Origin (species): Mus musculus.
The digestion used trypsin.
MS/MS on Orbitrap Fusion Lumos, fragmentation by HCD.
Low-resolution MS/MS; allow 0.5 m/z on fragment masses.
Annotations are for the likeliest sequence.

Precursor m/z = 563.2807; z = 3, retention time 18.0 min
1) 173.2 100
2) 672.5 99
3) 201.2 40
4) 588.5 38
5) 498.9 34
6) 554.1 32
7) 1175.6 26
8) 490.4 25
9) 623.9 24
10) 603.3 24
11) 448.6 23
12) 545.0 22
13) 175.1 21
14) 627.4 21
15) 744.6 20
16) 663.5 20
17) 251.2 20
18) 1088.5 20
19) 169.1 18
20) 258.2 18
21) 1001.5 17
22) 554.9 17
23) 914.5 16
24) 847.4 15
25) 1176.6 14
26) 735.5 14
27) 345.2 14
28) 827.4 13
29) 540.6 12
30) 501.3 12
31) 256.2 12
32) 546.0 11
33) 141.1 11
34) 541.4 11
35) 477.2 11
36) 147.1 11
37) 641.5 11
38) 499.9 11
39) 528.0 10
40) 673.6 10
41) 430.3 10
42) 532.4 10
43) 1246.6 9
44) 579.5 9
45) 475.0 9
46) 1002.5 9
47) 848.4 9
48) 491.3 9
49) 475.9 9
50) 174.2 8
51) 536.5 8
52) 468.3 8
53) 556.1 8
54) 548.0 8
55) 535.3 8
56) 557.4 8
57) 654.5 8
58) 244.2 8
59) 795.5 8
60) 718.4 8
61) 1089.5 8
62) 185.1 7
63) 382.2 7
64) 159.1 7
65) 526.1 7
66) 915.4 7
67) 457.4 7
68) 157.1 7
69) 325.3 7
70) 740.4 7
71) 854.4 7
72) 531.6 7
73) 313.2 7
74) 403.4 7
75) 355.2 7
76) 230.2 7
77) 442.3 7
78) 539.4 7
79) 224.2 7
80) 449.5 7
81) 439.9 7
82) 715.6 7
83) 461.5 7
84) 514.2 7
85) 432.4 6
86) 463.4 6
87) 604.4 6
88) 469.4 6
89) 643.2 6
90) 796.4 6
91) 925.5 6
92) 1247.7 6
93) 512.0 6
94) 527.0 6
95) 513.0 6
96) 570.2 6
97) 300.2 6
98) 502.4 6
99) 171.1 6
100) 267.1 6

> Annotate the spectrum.
y1 +R at 175.1; y3 +LD at 403.4; y4 +S at 490.4; y5 +H at 627.4; y6 +L at 740.4; y7 +S at 827.4; y8 +S at 914.5; y9 +S at 1001.5; y9(2+) at 501.3; y10 +S at 1088.5; y10(2+) at 545.0; y11 +S at 1175.6; y11(2+) at 588.5; y12 +A at 1246.6; y12(2+) at 623.9; y13(2+) +P at 672.5; y15(2+) +GS at 744.6; b2 +SL at 201.2; b3 +G at 258.2; b4 +S at 345.2; b5 +P at 442.3; b11(2+) at 475.0; b14(2+) +LHS at 643.2; y1-H2O at 157.1; y11-H2O(2+) at 579.5; y13-H2O(2+) at 663.5; y15-H2O(2+) at 735.5; a2 at 173.2; a3 at 230.2; p-H2O(3+) at 557.4; y4 iso1 at 491.3; y8 iso1 at 915.4; y9 iso1 at 1002.5; y10 iso1 at 1089.5; y11 iso1 at 1176.6; y12 iso1 at 1247.7

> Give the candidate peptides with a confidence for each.
- SLGSPASSSSSLHSLDR [secure, 99%]

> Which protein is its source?
Tensin-4 (Tns4, Q8BZ33), residues 286 to 302.

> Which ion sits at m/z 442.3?
Assignment for m/z 442.3: b5, i.e. the first 5 residues (SLGSP), charge 1+.

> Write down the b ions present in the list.
b2, b3, b4, b5, b11 and b14.